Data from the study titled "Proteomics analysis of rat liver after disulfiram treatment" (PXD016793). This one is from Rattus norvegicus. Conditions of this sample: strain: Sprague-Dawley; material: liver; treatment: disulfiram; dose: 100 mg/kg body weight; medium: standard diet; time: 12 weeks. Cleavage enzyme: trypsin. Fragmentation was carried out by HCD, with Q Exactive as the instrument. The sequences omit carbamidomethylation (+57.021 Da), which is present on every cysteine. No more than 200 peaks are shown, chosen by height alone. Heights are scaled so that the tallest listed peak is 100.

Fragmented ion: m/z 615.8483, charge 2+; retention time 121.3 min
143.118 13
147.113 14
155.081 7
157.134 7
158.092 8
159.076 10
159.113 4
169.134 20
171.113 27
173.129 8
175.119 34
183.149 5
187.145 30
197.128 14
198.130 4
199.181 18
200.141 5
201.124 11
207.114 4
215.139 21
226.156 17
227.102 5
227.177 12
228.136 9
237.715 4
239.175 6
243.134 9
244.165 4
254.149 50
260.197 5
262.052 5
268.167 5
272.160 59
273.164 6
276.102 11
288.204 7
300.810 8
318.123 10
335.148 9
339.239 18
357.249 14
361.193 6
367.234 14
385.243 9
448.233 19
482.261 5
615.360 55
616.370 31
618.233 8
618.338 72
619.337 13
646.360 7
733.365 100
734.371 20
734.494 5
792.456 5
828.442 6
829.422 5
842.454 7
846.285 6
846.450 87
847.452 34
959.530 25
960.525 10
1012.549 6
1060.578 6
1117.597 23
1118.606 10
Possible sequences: {"IGTLLDGIICR": "99%"}
Explained intensity: 69%
Protein's organism: Rattus norvegicus
Assigned peaks: 143.118 a2, 158.092 y1-NH3, 159.076 GT internal, 171.113 b2, 175.119 y1, 187.145 TL-CO internal, 197.128 TL-H2O internal, 198.130 TL-H2O internal iso1, 199.181 LL-CO internal, 215.139 TL internal, 227.177 LL internal, 244.165 a3, 254.149 b3-H2O, 272.160 b3, 273.164 b3 iso1, 318.123 y2-NH3, 335.148 y2, 357.249 a4, 367.234 b4-H2O, 385.243 b4, 448.233 y3, 618.338 y5, 619.337 y5 iso1, 733.365 y6, 734.371 y6 iso1, 828.442 y7-H2O, 829.422 y7-NH3, 846.450 y7, 847.452 y7 iso1, 959.530 y8, 1060.578 y9, 1117.597 y10, 1118.606 y10 iso1